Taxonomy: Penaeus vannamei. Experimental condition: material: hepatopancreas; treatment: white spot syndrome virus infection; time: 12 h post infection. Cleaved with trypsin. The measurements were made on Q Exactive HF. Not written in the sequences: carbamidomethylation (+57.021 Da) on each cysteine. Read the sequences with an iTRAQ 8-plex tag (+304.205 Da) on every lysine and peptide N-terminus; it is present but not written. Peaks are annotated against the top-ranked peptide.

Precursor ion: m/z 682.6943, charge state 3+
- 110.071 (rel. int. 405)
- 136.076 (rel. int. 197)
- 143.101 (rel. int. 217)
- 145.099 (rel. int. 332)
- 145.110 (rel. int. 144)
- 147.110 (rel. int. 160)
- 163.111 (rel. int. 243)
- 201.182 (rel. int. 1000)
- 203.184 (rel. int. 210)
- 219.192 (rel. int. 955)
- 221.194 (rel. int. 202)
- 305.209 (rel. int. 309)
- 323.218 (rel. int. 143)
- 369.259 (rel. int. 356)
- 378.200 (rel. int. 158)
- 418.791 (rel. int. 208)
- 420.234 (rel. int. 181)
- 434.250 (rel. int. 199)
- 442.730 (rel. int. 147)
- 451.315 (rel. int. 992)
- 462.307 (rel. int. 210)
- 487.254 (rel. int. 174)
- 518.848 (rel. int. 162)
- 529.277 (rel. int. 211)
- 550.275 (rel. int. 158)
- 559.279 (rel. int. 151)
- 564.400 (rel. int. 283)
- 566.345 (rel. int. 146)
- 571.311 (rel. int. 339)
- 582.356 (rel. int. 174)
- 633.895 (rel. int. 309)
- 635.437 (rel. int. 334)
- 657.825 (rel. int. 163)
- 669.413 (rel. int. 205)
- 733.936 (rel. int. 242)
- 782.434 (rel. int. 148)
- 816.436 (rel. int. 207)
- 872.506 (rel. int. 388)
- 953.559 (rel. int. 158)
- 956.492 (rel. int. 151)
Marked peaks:
451.315: y1 +K
566.345: y2 +D
816.436: y4 +SY
434.250: b1 +E
571.311: b2 +H
378.200: b4²⁺ +PS
487.254: b6²⁺ +FA
559.279: b8²⁺ +SG
442.730: b5-H2O²⁺
550.275: b8-H2O²⁺
110.071: Imm-H
136.076: Imm-Y
305.209: tag ion
Leading candidate: EHPSFASGISYDK, 0.99
Matched intensity: 32%; Cleavages seen: 8 of 12; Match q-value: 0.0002; Neutral mass: 2045.061 Da